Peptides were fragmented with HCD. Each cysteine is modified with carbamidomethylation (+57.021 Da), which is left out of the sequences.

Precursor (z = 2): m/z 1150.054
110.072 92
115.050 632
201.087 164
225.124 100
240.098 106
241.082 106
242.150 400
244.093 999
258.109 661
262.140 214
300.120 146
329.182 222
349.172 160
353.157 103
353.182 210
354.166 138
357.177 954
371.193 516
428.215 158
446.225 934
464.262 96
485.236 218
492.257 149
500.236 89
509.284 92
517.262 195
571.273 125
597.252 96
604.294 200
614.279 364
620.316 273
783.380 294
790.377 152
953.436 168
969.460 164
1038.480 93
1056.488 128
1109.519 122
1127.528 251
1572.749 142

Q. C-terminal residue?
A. Lysine (K)

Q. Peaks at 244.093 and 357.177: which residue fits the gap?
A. The distance between the peaks is 113.084, which fits the residue mass of leucine or isoleucine (L/I), 113.084.

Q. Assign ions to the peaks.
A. 262.140 y2+ +DK; 349.172 y3+ +S; 446.225 y4+ +P; 517.262 y5+ +A; 604.294 y6+ +S; 790.377 y7+ +W; 953.436 y8+ +Y; 1572.749 y14+; 115.050 b1+ +[+43.0058]-A; 244.093 b2+ +E; 357.177 b3+ +L; 485.236 b4+ +Q; 614.279 b5+ +E; 428.215 y4-H2O+; 500.236 y5-NH3+; 597.252 b5-NH3+; 329.182 a3+; 240.098 QE-H2O internal; 242.150 LQ internal; 258.109 QE internal; 300.120 PSD internal; 353.157 SHQ internal; 353.182 ELQ-H2O internal; 371.193 ELQ internal; 492.257 PGLSH internal; 620.316 PGLSHQ internal; 110.072 immonium H

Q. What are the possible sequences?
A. [+43.0058]-AELQELPGLSHQYWSAPSDK [almost certain, 99%]